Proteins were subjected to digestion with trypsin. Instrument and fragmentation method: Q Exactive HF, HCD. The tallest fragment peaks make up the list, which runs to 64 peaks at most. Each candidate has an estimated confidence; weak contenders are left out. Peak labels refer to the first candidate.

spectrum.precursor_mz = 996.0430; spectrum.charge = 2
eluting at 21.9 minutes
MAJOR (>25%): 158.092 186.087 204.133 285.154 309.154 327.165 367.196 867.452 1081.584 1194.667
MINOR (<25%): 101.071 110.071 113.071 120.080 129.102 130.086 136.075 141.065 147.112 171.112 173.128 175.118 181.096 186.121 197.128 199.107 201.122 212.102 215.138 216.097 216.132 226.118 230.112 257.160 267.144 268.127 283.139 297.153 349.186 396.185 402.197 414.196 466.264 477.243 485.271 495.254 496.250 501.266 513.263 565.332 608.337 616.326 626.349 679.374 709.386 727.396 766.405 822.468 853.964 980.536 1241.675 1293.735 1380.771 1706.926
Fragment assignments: 147.112 = y1 +K, 204.133 = y2 +G, 367.196 = y3 +Y, 466.264 = y4 +V, 565.332 = y5 +V, 679.374 = y6 +N, 766.405 = y7 +S, 867.452 = y8 +T, 980.536 = y9 +I, 1081.584 = y10 +T, 1194.667 = y11 +L, 1293.735 = y12 +V, 1380.771 = y13 +S, 1706.926 = y16 +PTQ, 853.964 = y16^2+, 186.087 = b2 +NA, 285.154 = b3 +V, 129.102 = y1-H2O, 130.086 = y1-NH3, 186.121 = y2-H2O, 349.186 = y3-H2O, 267.144 = b3-H2O, 268.127 = b3-NH3, 158.092 = a2, 257.160 = a3, 171.112 = internal AV, 181.096 = internal PT-H2O, 197.128 = internal VP, 199.107 = internal PT, 212.102 = internal TQ-H2O, 215.138 = internal LT, 216.097 = internal QS, 230.112 = internal TQ, 309.154 = internal PTQ-H2O, 327.165 = internal PTQ, 402.197 = internal TSNV, 414.196 = internal PTQS, 513.263 = internal PTQSV, 626.349 = internal PTQSVL, 101.071 = immonium Q, 136.075 = immonium Y
Peptide call: NAVPTQSVLTITSNVVYGK
Assignment confidence: near certain, 99%
Formula: C88H147N23O29 | Monoisotopic mass: 1990.0735 Da | Precursor error: -1.0 ppm | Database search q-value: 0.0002